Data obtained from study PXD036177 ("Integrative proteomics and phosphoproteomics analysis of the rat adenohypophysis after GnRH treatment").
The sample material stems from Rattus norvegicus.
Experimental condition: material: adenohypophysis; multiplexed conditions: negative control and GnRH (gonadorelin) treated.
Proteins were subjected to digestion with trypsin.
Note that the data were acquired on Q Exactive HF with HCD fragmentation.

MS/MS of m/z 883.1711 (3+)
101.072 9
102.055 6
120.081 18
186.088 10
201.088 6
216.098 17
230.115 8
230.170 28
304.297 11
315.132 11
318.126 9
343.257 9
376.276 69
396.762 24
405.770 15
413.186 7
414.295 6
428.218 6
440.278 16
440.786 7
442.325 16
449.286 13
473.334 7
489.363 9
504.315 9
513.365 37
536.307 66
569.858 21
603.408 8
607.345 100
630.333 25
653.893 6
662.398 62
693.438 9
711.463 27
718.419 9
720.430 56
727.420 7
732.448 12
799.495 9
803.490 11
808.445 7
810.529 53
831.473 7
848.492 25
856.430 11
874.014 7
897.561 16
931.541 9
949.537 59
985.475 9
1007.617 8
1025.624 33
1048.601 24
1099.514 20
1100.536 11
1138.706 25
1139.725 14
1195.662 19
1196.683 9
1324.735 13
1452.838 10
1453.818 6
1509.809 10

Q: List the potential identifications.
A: [TMT6plex]-IVAPTVSQINAEFVTQLAC[Carbamidomethyl]K[TMT6plex] (99%)

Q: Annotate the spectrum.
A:
ion	m/z
imm. Q	101.072
imm. E	102.055
imm. F	120.081
internal-NA	186.088
internal-AE	201.088
internal-SQ	216.098
internal-TQ	230.115
cleaved tag	230.170
internal-NAE	315.132
b1	343.257
y1	376.276
internal-INAE	428.218
b2	442.325
b3	513.365
y2	536.307
y3	607.345
b5	711.463
y4	720.430
b6	810.529
y5-NH3	831.473
y5	848.492
b7	897.561
y6-H2O	931.541
y6	949.537
b8-H2O	1007.617
b8	1025.624
y7	1048.601
b9	1138.706
y8	1195.662
y9	1324.735
b12	1452.838
y11	1509.809

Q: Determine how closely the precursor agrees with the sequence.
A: The theoretical m/z is 883.1680, which gives an error of +3.6 ppm.

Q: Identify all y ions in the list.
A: y1, y2, y3, y4, y5, y6, y7, y8, y9 and y11.

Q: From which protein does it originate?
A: RNA helicase aquarius (Aqr, A6HP79), residues 10 to 29.

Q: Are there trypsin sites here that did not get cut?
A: No missed cleavages.